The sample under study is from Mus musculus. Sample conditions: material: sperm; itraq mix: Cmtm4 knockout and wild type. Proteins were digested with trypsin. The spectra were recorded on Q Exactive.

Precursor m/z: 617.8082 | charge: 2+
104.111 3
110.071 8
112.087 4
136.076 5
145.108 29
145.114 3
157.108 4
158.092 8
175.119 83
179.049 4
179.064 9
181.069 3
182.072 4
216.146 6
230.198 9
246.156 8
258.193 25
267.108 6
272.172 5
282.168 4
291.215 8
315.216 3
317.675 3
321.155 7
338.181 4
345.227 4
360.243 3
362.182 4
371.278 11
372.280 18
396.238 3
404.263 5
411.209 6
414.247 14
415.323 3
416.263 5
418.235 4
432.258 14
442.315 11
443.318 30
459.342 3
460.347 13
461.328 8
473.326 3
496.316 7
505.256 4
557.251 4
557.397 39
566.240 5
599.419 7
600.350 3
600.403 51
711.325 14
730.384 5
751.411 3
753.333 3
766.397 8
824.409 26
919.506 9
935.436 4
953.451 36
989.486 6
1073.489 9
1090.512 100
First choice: (itraq4)-HELGANMYR
Est. probability: 0.99
Modified residues: an iTRAQ 4-plex tag on the N-terminus
Molecular formula: C50[13C]3H83N16[15N]O15S
Calculated mass: 1233.6046 Da
Mass error: -2.2 ppm
Bonds covered: 6 of 8
Peak annotations:
175.119  y1
338.181  y2
711.325  y6
824.409  y7
953.451  y8
282.168  b1
411.209  b2
766.397  b6
157.108  y1-H2O
158.092  y1-NH3
321.155  y2-NH3
566.240  y4-NH3
935.436  y8-H2O
317.675  b5-H2O(2+)
110.071  Imm-H
112.087  Imm-R-NH3
136.076  Imm-Y
145.108  whole tag